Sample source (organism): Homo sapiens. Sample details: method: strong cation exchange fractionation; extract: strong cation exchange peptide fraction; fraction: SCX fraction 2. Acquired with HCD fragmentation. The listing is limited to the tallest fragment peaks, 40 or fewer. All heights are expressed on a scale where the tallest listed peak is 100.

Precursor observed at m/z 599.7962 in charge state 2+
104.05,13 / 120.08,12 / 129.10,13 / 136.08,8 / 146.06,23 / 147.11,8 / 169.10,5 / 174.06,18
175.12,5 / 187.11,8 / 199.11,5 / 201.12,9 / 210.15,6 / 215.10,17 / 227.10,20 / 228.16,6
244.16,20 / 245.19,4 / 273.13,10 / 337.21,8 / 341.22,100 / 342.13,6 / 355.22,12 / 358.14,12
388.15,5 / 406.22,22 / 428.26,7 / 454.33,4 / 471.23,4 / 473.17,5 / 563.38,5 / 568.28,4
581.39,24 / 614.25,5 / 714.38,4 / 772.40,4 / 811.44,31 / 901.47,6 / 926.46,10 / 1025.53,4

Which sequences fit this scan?
#1 [+42.0106]-MVDPEMLPPK: confident

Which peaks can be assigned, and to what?
104.05 [immonium M] | 129.10 [y1-H2O] | 146.06 [a1] | 147.11 [y1] | 174.06 [b1] | 187.11 [int VD-CO] | 199.11 [int PE-CO] | 215.10 [int VD] | 227.10 [int PE] | 244.16 [y2] | 273.13 [b2] | 341.22 [y3] | 342.13 [int DPE] | 358.14 [int PEM] | 388.15 [b3] | 406.22 [y7(2+)] | 471.23 [int PEML] | 473.17 [int DPEM] | 568.28 [int PEMLP] | 614.25 [b5] | 714.38 [y6] | 811.44 [y7] | 926.46 [y8] | 1025.53 [y9]

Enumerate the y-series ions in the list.
y1, y2, y3, y6, y7, y8 and y9.

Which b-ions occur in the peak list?
b1, b2, b3 and b5.

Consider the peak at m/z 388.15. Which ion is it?
The m/z 388.15 peak is b3, meaning the first 3 residues (MVD), charge 1+.